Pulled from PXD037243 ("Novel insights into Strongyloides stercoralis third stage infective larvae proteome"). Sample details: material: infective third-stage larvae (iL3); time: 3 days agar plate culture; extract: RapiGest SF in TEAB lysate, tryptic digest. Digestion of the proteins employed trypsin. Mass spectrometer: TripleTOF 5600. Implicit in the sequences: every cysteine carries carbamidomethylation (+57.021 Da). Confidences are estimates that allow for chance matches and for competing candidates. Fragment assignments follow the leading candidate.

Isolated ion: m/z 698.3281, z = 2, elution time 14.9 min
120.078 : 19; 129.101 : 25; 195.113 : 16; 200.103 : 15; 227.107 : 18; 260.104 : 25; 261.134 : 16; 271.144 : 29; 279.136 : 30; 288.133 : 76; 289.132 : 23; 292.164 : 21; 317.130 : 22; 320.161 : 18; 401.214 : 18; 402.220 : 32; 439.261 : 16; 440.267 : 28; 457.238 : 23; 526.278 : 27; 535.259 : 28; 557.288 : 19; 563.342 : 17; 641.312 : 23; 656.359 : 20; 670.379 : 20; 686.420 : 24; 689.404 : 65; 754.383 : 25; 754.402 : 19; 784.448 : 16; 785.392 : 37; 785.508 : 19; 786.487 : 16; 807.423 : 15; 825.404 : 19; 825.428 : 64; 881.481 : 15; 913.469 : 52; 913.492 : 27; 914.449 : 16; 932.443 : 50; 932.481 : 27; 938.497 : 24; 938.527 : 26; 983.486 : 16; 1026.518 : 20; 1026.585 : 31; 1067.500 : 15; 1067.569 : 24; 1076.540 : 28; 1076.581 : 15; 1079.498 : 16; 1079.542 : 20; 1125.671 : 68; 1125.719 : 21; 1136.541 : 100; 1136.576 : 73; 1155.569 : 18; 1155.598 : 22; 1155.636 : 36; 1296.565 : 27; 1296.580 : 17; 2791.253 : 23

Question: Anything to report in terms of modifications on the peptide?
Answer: Negative.

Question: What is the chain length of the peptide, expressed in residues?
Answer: Residues: 11.

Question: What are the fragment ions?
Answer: {"457.24": "y3 +FYK", "785.39": "y6 +EAQ", "932.44": "y7 +F", "1079.50": "y8 +F", "1136.54": "y9 +G", "1296.57": "y10 +C", "260.10": "b2 +VC", "317.13": "b3 +G", "129.10": "y1-H2O", "292.16": "y2-H2O", "320.16": "y5-NH3^2", "914.45": "y7-H2O", "289.13": "a3", "120.08": "immonium F"}

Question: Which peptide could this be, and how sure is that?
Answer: VCGFFEAQFYK
Probability: 0.99
Other contenders: none close

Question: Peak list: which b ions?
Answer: b2 and b3.

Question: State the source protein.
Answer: small monomeric GTPase (A0AAF5CTC1), residues 35 to 45 (shared; other genes: 2).